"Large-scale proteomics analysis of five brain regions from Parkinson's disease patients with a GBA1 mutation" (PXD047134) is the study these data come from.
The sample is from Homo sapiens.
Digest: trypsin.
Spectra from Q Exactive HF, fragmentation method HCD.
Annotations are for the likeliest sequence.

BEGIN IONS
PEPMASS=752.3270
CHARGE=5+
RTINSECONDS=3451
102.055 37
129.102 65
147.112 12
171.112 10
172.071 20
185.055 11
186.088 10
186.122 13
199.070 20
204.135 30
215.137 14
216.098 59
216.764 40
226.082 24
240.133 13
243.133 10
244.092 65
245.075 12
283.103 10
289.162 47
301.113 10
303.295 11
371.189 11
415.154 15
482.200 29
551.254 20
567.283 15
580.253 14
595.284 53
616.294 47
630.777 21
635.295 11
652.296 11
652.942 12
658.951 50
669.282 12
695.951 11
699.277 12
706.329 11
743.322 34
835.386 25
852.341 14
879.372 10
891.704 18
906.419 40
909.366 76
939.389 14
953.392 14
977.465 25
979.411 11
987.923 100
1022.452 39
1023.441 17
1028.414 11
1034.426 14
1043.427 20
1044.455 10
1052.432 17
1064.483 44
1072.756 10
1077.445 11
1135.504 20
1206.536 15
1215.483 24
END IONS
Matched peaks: 147.112 -> y1, 204.135 -> y2, 616.294 -> y6, 939.389 -> y17(2+), 987.923 -> y18(2+), 658.951 -> y18(3+), 1052.432 -> y19(2+), 891.704 -> y24(3+), 1034.426 -> y28(3+), 1077.445 -> y29(3+), 244.092 -> b2, 301.113 -> b3, 415.154 -> b4, 129.102 -> y1-18, 186.122 -> y2-18, 979.411 -> y18-17(2+), 1043.427 -> y19-18(2+), 1215.483 -> y22-17(2+), 226.082 -> b2-18, 283.103 -> b3-18, 216.098 -> a2, 699.277 -> internal-PEDEVE, 102.055 -> immonium E
Sequence: NEGNLENEGKPEDEVEPDDEGKSDEEEKPDAEGK
P(correct): 90%
Modifications: none
Elemental formula: C151H233N41O71
Calculated mass: 3756.5882 Da
Mass error: +2.8 ppm
Explained intensity: 44%
Bond coverage: 12 of 33
Source protein: Transcription elongation factor A protein-like 6 (TCEAL6, Q6IPX3)
Position in protein: 8-41
Organism: Homo sapiens
Precursor neutral mass: 3756.599 Da
Order not shown by the fragments: N1-E2, N7-K10, P11-V15, D18-K28, P29-E32